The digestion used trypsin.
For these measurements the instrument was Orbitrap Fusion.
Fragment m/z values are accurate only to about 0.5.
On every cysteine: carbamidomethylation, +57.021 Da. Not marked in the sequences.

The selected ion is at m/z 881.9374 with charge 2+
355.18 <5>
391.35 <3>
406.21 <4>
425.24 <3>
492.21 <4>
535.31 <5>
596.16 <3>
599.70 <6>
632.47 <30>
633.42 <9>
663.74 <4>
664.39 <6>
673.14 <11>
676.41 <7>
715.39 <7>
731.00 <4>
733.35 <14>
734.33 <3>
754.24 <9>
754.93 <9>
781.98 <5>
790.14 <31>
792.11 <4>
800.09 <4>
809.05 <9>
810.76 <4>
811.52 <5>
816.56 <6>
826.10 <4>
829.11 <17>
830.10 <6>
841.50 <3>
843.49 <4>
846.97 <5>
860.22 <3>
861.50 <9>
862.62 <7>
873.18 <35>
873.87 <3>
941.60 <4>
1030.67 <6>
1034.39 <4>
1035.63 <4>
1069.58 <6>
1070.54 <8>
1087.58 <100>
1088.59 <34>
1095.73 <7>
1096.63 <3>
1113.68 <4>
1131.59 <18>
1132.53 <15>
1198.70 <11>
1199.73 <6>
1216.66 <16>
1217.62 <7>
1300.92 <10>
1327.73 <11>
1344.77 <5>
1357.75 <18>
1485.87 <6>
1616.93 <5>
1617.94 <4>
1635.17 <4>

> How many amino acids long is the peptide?
The peptide is 15 residues long.

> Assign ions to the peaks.
a4 391.35, y3 406.21, y4 535.31, y5 632.47, y5 13C 633.42, y11²⁺ 673.14, b6 676.41, y6-H2O 715.39, y6 733.35, y6 13C 734.33, y12²⁺ 754.24, y13²⁺ 790.14, b14²⁺ 809.05, y7-H2O 843.49, y7 861.50, precursor-H2O²⁺ 873.18, b9 1030.67, y9-H2O 1069.58, y9-NH3 1070.54, y9 1087.58, y9 13C 1088.59, b10-H2O 1113.68, b10 1131.59, b10 13C 1132.53, y10-H2O 1198.70, y10-H2O 13C 1199.73, y10 1216.66, y10 13C 1217.62, y11-NH3 1327.73, y11 1344.77, b12 1357.75, b13 1485.87, b14 1616.93, b14 13C 1617.94

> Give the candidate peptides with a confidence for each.
LAAYQEPEKTPEQMK, 99%

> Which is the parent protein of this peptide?
Trimethylamine methyltransferase (MTTB) (B2M23_06095, A0AAC9QT15), residues 446 to 460 (shared; other genes: 1).

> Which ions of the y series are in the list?
y3, y4, y5, y6, y7, y9, y10, y11, y12 and y13.